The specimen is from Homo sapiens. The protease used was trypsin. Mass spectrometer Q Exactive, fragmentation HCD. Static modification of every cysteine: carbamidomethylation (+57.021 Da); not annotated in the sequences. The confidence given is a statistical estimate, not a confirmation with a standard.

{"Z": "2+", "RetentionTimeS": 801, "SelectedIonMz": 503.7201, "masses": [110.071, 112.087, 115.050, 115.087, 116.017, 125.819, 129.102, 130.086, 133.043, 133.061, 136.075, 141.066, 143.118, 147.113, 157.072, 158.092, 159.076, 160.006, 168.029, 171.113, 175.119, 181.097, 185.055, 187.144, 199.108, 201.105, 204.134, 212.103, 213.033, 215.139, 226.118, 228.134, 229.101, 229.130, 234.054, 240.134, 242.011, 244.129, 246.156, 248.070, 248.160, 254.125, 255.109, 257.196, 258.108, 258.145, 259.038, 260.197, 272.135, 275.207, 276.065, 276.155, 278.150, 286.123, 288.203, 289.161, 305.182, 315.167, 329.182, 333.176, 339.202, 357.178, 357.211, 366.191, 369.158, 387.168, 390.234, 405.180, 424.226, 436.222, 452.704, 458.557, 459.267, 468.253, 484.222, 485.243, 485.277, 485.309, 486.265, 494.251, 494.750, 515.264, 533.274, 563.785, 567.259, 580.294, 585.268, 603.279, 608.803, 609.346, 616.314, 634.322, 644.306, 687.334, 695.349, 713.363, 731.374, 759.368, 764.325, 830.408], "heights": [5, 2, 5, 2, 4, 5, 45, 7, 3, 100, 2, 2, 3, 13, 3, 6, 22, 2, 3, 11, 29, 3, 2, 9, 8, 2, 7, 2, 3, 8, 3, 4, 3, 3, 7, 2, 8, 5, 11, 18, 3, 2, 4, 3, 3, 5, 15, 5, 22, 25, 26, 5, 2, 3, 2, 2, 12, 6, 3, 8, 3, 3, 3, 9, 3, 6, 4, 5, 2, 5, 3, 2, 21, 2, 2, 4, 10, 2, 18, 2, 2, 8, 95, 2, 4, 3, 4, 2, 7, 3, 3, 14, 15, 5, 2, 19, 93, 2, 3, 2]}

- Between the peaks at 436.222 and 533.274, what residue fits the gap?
  Gap 97.052: proline (P), residue mass 97.053.

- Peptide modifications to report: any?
  Modifications to report: none.

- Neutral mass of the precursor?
  1005.426 Da, the result of (m/z minus 1.00728) times 2.

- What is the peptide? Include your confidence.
  DCPTPMGTK
Match confidence: very high

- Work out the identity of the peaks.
  y1-H2O at 129.102, y1-NH3 at 130.086, immonium C(cam) at 133.043, y1 at 147.113, a2 at 248.070, y2 at 248.160, b2 at 276.065, int PMG at 286.123, y3 at 305.182, y7(2+) at 366.191, int TPMG at 387.168, y4 at 436.222, int PTPMG at 484.222, y5-H2O at 515.264, y5 at 533.274, int PTPMGT at 585.268, y6-H2O at 616.314, y6 at 634.322, y7-H2O at 713.363, y7 at 731.374

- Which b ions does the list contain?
  b2.

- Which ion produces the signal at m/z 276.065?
  m/z 276.065 is assigned as b2, that is, the first 2 residues (DC), charge 1+.

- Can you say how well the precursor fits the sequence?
  The mass error is -0.3 ppm, as the calculated m/z is 503.7203.